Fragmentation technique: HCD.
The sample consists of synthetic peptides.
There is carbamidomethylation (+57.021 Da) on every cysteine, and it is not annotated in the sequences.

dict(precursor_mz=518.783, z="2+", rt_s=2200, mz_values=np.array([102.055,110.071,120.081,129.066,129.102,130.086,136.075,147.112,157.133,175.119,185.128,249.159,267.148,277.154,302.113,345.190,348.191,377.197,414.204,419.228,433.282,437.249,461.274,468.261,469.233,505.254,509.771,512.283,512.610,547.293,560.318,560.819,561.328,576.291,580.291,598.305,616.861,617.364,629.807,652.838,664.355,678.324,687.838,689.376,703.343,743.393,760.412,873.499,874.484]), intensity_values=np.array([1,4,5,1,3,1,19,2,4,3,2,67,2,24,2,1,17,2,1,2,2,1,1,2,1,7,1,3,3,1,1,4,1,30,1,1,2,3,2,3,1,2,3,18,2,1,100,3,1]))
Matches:
* YIAIAQAMR (firm)
Calculated monoisotopic mass: 1035.5535 Da
Explained intensity: 83%
Observed mass: 1035.551 Da
Order not shown by the fragments: A7-M8
Ions assigned:
136.075  immonium Y
157.133  int. IA-CO
175.119  y(1)+
185.128  int. IA
249.159  a(2)+
277.154  b(2)+
345.190  y(6)++
348.191  b(3)+
377.197  y(3)+
433.282  a(4)+
437.249  y(8)++
461.274  b(4)+
505.254  y(4)+
576.291  y(5)+
689.376  y(6)+
743.393  y(7)-NH3+
760.412  y(7)+
873.499  y(8)+